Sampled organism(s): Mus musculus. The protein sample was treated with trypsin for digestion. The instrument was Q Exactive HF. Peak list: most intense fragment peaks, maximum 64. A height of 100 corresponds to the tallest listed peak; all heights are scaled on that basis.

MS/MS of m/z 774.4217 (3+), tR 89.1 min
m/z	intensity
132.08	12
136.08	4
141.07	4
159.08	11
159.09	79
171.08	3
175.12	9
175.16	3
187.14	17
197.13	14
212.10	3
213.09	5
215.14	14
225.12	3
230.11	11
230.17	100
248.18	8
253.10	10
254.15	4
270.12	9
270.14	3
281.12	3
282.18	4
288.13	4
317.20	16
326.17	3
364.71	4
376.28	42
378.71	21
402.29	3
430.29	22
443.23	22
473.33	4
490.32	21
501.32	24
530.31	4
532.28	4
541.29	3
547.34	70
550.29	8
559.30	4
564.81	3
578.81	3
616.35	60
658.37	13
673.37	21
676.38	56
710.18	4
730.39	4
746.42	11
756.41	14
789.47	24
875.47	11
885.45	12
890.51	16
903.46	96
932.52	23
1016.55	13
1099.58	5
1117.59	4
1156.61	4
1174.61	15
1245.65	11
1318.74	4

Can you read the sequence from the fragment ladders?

Neutral mass 2320.243 Da (precursor m/z 774.4217, 3+).

y ladder, starting at 19.018 for water plus a proton, read from the C-terminus:
y1 376.28: +357.26 = K(+229.16)
y2 490.32: +114.04 = N
y3 547.34: +57.02 = G
y4 676.38: +129.04 = E
y5 789.47: +113.09 = L/I
y6 890.51: +101.04 = T
Whole peptide (MH+) minus the last y ion: 1430.74 = a gap of unknown composition

Reading the b ions from the N-terminus, with a proton (1.007) as the start:
b1 317.20: +316.19 = S with the terminal +229.16
b2 430.29: +113.09 = L/I
b3 501.32: +71.03 = A
b4 616.35: +115.03 = D
b5 673.37: +57.02 = G
b7 903.46: +230.09 = tentatively E + T, or M + V, order unknown
b8 1016.55: +113.09 = L/I
b9 1117.59: +101.04 = T
b10 1174.61: +57.02 = G
b11 1245.65: +71.04 = A

b 1245.65 plus y 890.51 differs from the neutral mass plus two protons by 186.10 = W

Sequence with mass gaps: [TMT6plex]-SLADG{230.09}LTGAWTLEGNK[TMT6plex]. Mass does not tell L from I, so L stands for either.

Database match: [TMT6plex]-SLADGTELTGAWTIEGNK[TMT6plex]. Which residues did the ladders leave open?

230.09: TE, 230.090 by calculation
The whole peptide comes to 2320.232 Da, against 2320.243 measured.

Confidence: 0.99
Labelled peaks: int(GT-18) = 141.07, int(GT) = 159.08, immonium W = 159.09, int(LT-28) = 187.14, int(LT-18) = 197.13, int(TGA-18) = 212.10, int(LT) = 215.14, int(TGA) = 230.11, whole tag = 230.17, int(WT-18) = 270.12, int(WT) = 288.13, b(1) = 317.20, y(1) = 376.28, a(2) = 402.29, b(2) = 430.29, a(3) = 473.33, y(2) = 490.32, b(3) = 501.32, y(3)-17 = 530.31, y(3) = 547.34, b(4) = 616.35, y(4)-18 = 658.37, b(5) = 673.37, y(4) = 676.38, b(6)-18 = 756.41, y(5) = 789.47, a(7) = 875.47, b(7)-18 = 885.45, y(6) = 890.51, b(7) = 903.46, b(8) = 1016.55, b(9)-18 = 1099.58, b(9) = 1117.59, b(10)-18 = 1156.61, b(10) = 1174.61, b(11) = 1245.65